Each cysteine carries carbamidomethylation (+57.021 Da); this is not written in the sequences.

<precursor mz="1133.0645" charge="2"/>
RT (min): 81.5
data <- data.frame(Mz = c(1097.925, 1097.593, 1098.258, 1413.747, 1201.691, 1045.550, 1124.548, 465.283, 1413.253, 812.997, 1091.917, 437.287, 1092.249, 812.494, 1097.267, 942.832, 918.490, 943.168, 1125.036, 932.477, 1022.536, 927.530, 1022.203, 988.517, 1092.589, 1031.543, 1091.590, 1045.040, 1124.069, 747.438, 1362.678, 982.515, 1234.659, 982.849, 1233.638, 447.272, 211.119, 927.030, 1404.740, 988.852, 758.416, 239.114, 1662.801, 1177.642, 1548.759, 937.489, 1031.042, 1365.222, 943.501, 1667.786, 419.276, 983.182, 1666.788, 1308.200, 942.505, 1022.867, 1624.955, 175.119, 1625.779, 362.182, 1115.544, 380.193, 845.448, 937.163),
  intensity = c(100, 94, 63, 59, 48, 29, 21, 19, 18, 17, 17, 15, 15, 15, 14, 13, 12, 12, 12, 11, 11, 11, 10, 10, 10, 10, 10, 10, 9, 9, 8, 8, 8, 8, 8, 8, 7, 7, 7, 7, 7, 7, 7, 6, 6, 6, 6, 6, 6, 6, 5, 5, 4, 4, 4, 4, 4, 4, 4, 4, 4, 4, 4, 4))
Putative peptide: QVDFLNWEVTDHNLHELR
Confidence: 0.90
Modifications: none
Molecular formula: C101H149N29O31
Share of listed intensity explained: 7%
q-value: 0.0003
Source protein: U3 small nucleolar ribonucleoprotein protein IMP3 (IMP3, Q9NV31)
Protein positions: 15-32
Organism: Homo sapiens
Precursor neutral mass: 2264.114 Da
Stretches of unproven order: Q1-L5, V9-D11, H12-L17
Peak assignments: precursor-NH3²⁺ 1124.55, y7 918.49, y11 1362.68, y10 1233.64, y13 1662.80, y12 1548.76, y1 175.12

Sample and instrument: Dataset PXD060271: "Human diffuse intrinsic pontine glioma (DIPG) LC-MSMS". This one is from Homo sapiens. Peptides were produced with trypsin as the protease. Precursors were fragmented using HCD; instrument: Q Exactive HF.